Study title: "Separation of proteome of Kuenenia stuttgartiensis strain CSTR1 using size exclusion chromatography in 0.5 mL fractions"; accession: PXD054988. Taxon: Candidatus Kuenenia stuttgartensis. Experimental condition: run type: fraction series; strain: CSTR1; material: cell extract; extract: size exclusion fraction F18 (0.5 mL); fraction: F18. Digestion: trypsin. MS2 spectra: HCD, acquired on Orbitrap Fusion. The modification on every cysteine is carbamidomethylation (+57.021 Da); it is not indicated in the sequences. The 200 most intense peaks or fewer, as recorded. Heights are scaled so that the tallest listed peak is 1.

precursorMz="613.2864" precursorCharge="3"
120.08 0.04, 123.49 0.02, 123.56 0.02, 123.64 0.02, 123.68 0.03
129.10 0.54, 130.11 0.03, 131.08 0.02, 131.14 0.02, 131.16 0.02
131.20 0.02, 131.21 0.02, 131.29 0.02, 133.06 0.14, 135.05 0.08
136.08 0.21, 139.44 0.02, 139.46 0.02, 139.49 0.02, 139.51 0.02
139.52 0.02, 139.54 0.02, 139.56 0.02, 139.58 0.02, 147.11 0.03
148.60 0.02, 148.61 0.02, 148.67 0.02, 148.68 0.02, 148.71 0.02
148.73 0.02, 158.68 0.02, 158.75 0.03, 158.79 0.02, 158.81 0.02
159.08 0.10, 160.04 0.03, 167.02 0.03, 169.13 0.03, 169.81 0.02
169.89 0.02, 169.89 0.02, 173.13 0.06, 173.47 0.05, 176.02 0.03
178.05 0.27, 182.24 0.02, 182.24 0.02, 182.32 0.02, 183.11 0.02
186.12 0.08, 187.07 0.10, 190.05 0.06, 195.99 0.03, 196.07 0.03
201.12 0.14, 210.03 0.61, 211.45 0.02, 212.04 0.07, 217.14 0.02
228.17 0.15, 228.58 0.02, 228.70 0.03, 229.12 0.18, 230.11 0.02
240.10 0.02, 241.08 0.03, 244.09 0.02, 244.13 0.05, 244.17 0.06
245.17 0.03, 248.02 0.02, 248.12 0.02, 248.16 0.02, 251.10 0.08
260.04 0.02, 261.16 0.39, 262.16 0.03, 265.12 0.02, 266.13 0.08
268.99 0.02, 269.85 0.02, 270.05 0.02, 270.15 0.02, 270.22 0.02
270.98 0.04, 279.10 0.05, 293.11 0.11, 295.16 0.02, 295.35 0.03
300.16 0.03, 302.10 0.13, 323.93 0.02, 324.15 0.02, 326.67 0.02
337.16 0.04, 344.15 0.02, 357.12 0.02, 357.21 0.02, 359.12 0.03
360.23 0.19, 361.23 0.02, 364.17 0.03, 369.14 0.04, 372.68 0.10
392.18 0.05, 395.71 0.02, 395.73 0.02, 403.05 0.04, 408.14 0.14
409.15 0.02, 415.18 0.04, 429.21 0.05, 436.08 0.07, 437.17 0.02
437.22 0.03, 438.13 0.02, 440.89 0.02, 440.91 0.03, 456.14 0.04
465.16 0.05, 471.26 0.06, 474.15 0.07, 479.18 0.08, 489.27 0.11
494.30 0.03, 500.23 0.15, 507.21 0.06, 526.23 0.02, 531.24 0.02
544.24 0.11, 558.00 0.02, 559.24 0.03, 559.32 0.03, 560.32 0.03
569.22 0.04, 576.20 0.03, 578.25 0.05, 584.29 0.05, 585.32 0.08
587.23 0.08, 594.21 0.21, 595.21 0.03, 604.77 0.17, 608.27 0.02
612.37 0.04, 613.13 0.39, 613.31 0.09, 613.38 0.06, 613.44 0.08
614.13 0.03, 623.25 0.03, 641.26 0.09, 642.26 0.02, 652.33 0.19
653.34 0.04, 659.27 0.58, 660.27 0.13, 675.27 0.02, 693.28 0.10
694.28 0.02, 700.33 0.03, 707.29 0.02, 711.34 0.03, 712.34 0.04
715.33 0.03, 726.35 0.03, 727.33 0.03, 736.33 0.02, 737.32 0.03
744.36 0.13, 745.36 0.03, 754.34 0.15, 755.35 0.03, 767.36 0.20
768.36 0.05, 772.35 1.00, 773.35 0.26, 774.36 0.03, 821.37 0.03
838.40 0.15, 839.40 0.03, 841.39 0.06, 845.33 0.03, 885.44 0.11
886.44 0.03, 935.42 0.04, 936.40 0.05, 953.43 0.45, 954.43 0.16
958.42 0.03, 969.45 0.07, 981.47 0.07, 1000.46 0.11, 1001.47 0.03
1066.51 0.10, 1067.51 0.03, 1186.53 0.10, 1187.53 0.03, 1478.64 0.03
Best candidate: GKGGEDDIIDADYEVKN (almost certain)
Molecular formula: C77H120N20O32; Monoisotopic mass: 1836.8378 Da; Precursor error: -0.2 ppm; Matched intensity: 54%; Protein: Chaperone protein DnaK (hsp70, Q1Q6N6); Location: 606-622; Stretches of unproven order: G1-K2, G3-E5
Explained peaks:
ion	m/z
y2 2+	131.08
y1	133.06
imm Y	136.08
int. GE-CO	159.08
b2	186.12
int. GE	187.07
int. DI-CO	201.12
int. VK	228.17
int. DI	229.12
int. GGE	244.09
y2-NH3	244.13
int. DY-CO	251.10
y2	261.16
y2 isotope	262.16
int. YE-CO	265.12
int. DY	279.10
int. YE	293.11
int. IDA	300.16
int. GED	302.10
y5 2+	326.67
int. DDI	344.15
int. EVK	357.21
int. GGED	359.12
y3	360.23
y3 isotope	361.23
int. YEV	392.18
int. DYE	408.14
int. DYE isotope	409.15
int. IDAD	415.18
b5	429.21
int. DADY	465.16
y4-H2O	471.26
int. ADYE	479.18
y4	489.27
int. DYEV	507.21
b6-H2O	526.23
b6	544.24
b7-H2O	641.26
b7-H2O isotope	642.26
y5	652.33
y5 isotope	653.34
b7	659.27
b7 isotope	660.27
a8	744.36
a8 isotope	745.36
b8-H2O	754.34
b8-H2O isotope	755.35
y6	767.36
y6 isotope	768.36
b8	772.35
b8 isotope	773.35
b8 2nd isotope	774.36
y7-NH3	821.37
y7	838.40
y7 isotope	839.40
b9	885.44
b9 isotope	886.44
y8-H2O	935.42
y8-NH3	936.40
y8	953.43
y8 isotope	954.43
b10	1000.46
b10 isotope	1001.47
y9	1066.51
y9 isotope	1067.51
b12	1186.53
b12 isotope	1187.53
b14	1478.64